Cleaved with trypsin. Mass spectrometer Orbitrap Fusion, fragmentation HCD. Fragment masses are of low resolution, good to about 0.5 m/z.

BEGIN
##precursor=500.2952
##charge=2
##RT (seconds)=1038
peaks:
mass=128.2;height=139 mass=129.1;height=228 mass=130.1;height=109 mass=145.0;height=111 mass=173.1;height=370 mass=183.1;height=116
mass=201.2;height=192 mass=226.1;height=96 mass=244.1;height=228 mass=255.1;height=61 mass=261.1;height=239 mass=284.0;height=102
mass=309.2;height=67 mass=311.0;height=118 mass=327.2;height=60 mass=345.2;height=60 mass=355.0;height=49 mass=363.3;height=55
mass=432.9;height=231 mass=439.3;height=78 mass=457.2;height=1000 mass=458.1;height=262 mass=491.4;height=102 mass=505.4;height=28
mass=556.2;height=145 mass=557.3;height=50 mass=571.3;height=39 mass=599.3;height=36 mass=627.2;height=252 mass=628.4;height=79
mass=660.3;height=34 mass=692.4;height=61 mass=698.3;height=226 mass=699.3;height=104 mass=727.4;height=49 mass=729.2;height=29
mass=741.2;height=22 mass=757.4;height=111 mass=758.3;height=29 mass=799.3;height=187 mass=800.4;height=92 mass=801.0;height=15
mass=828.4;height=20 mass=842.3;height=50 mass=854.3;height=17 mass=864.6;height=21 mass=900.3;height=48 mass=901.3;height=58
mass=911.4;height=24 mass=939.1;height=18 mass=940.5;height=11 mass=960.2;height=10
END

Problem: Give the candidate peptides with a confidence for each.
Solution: VTTAAVPVNK
P(correct): 99%

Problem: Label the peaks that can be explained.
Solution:
y1-H2O: 129.1
a2: 173.1
b2-H2O: 183.1
b2: 201.2
y2-NH3: 244.1
y2: 261.1
b3-H2O: 284.0
a4: 345.2
b4-H2O: 355.0
y4: 457.2
y4 13C: 458.1
p-H2O 2+: 491.4
y5: 556.2
y5 13C: 557.3
y6: 627.2
y6 13C: 628.4
y7: 698.3
y7 13C: 699.3
y8: 799.3
y8 13C: 800.4
y9: 900.3